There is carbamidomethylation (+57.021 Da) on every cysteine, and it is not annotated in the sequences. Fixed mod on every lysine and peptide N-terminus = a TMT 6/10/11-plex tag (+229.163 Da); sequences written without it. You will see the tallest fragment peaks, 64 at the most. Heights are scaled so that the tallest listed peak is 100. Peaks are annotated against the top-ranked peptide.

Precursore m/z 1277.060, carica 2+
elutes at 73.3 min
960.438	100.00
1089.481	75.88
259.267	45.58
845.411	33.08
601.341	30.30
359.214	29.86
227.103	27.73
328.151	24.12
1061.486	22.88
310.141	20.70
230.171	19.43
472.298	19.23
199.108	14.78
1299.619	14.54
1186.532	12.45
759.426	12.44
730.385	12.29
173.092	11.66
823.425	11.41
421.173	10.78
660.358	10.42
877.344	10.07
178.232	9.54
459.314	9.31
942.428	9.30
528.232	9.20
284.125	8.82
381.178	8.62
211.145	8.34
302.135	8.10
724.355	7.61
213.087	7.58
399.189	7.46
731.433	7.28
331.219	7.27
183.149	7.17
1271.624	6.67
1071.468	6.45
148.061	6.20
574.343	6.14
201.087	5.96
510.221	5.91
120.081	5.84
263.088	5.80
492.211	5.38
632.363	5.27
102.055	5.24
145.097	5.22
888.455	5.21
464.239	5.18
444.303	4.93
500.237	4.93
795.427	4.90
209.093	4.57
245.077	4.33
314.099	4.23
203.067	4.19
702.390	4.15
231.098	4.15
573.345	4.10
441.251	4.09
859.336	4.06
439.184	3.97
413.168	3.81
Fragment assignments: y1+ 148.061, y2+ 263.088, y8+ 877.344, b1+ 359.214, b2+ 472.298, b3+ 601.341, b4+ 730.385, b5+ 845.411, b6+ 960.438, b7+ 1089.481, b8+ 1186.532, b9+ 1299.619, y2-H2O+ 245.077, y8-H2O+ 859.336, b6-H2O+ 942.428, b7-H2O+ 1071.468, a1+ 331.219, a2+ 444.303, a3+ 573.345, a4+ 702.390, a7+ 1061.486, a9+ 1271.624, int TA-CO 145.097, int TA 173.092, int PL-CO 183.149, int EP-CO 199.108, int AE 201.087, int SD 203.067, int EP-H2O 209.093, int PL 211.145, int TE-H2O 213.087, int EP 227.103, int TE 231.098, int ETA-H2O 284.125, int ETA 302.135, int TEP-H2O 310.141, int TEP 328.151, int PETA 399.189, int PETAE 528.232, E immonium 102.055, F immonium 120.081, whole tag 230.171
Matches:
#1 ELEEDDEPLFTEPETAESDE (prob. 99%)
Mods: only the fixed ones; Formula: C105[13C]4H162N21[15N]O48; Calculated monoisotopic mass: 2552.1016 Da; Backbone bonds with an ion: 12 of 19; Neutral mass: 2552.105 Da; Stretches of unproven order: F10-E12, P13-S18

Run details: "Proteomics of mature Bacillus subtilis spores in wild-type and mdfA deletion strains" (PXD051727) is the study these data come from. The analysed material came from Bacillus subtilis PY79. The sample: strain: PY79; material: mature spores; extract: high pH reversed-phase peptide fraction; fraction: 1. Protein cleavage by trypsin. Instrument: Orbitrap Fusion.